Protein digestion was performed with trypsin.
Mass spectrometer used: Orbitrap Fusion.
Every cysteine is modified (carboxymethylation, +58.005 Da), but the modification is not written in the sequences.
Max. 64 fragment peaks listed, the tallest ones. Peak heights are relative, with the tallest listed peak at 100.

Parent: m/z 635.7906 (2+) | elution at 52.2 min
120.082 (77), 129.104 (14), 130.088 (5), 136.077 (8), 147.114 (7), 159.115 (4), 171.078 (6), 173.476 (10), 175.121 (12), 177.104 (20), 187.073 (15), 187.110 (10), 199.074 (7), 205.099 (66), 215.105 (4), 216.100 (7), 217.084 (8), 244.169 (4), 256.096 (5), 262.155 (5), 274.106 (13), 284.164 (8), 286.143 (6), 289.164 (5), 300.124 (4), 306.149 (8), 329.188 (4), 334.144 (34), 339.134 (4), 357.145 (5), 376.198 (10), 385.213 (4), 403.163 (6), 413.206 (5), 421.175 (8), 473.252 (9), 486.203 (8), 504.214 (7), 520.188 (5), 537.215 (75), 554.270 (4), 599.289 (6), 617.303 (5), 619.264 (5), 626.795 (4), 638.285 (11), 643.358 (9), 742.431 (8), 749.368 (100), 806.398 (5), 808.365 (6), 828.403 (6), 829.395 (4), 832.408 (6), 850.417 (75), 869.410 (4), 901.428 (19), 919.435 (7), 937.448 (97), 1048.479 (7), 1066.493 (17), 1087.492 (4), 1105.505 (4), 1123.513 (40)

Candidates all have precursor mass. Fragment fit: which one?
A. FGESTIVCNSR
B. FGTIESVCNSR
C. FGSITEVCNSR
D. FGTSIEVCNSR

FGESTIVCNSR, labeled A. Matched b and y fragment ions: 12 for A, 8 for B, 7 for C and 8 for D.

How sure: high
Peak assignments: 120.082 [imm F]; 175.121 [y1]; 177.104 [a2]; 187.073 [int. GE]; 199.074 [int. ES-H2O]; 205.099 [b2]; 217.084 [int. ES]; 256.096 [int. GES-H2O]; 262.155 [y2]; 274.106 [int. GES]; 306.149 [a3]; 334.144 [b3]; 376.198 [y3]; 403.163 [b4-H2O]; 421.175 [b4]; 504.214 [b5-H2O]; 520.188 [y4-NH3]; 537.215 [y4]; 617.303 [b6-H2O]; 626.795 [p-H2O^2]; 749.368 [y6]; 832.408 [y7-H2O]; 850.417 [y7]; 919.435 [y8-H2O]; 937.448 [y8]; 1048.479 [y9-H2O]; 1066.493 [y9]; 1105.505 [y10-H2O]; 1123.513 [y10]